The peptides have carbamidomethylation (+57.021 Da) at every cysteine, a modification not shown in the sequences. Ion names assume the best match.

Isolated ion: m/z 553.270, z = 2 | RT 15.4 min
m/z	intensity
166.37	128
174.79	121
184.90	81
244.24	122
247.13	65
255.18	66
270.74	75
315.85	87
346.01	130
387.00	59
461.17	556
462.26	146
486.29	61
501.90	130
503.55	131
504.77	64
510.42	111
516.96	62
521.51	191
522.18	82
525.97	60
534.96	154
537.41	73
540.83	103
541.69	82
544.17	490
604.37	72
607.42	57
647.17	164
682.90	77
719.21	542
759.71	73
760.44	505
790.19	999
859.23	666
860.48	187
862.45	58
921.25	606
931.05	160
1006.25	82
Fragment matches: 174.79 [y1], 516.96 [y4], 719.21 [y6], 790.19 [y7], 921.25 [y8], 461.17 [y8 2+], 184.90 [b2], 315.85 [b3], 387.00 [b4], 501.90 [b5], 931.05 [b9], 544.17 [prec-H2O 2+]
Putative IDs:
1) IAMADSDVQR 0.99
Formula: C44H76N14O17S | Theoretical neutral mass: 1104.5234 Da | Share of listed intensity explained: 51% | Bonds covered: 6 of 9 | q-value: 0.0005 | Order not shown by the fragments: I1-A2, D7-Q9

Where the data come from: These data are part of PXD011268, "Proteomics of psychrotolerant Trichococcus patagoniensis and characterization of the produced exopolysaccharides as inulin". The sample was sourced from Trichococcus patagoniensis. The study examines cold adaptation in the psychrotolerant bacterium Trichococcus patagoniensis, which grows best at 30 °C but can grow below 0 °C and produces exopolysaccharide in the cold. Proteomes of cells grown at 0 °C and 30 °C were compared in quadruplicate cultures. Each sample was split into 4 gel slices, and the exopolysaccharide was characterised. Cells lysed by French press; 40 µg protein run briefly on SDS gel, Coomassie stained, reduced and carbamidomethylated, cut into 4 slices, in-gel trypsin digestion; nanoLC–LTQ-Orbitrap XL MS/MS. The protein sample was treated with trypsin for digestion. Tandem mass spectra were obtained by CID. MS2 resolution: low (0.5 m/z tolerance).